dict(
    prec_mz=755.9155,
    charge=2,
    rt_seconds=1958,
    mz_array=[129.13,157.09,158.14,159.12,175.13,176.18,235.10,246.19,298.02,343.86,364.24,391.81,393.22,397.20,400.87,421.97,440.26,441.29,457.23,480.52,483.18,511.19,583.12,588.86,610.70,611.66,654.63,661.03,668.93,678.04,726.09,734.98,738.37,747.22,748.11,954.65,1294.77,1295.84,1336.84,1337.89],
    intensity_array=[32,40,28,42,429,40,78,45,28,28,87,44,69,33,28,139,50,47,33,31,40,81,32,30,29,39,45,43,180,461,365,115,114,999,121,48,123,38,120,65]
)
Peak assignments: {"y1": 175.13, "y6++": 421.97, "b5": 457.23, "b9": 954.65, "b12": 1336.84, "b12++": 668.93, "y1-H2O": 157.09, "b5-NH3": 440.26, "precursor-H2O++": 747.22, "b12 13C": 1337.89}
Peptide candidates:
1) WAAGAPDREILRR - 90%
Mods: none; Intensity explained: 47%; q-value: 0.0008; Organism: Mycolicibacterium smegmatis

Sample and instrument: The sample was obtained from Mycolicibacterium smegmatis. Sample details: material: whole cells; medium: Middlebrook 7H9; time: mid-exponential phase (OD600 0.8); genotype: wild type. The digestion used trypsin. Instrument of acquisition: Orbitrap Fusion. Fragments were measured at unit resolution, so match them within 0.5 m/z.